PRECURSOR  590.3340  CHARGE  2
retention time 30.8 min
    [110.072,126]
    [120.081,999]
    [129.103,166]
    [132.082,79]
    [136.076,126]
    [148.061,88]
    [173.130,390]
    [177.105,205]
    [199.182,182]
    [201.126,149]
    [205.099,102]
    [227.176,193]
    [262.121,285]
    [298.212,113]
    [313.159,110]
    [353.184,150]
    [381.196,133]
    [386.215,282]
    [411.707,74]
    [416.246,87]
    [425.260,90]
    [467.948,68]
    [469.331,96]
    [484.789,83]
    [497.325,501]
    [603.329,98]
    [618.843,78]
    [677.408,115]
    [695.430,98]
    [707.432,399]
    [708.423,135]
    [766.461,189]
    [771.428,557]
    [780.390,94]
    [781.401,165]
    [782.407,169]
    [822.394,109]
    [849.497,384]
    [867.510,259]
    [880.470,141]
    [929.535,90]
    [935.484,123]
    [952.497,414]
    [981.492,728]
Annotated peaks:
313.159: y2
782.407: y7
497.325: b5
695.430: b7
766.461: b8
867.510: b9
677.408: b7-H2O
849.497: b9-H2O
425.260: b9-H2O++
469.331: a5
120.081: imm. F
Sequence: RVAAVPTATFF, 99%
Modified residues: none
Molecular formula: C56H86N14O14
Calculated monoisotopic mass: 1178.6448 Da
Precursor mass error: +7.3 ppm
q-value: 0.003
Termini: one end was not made by the enzyme

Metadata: Sample details: material: cells; genotype: wild type; treatment: electron donor: ethanol; dose: 20 mM; medium: sulfate basal medium with cobalt and vitamin B12; time: mid-exponential phase. The peptides result from digestion with trypsin. Setup: Orbitrap Exploris 480, HCD.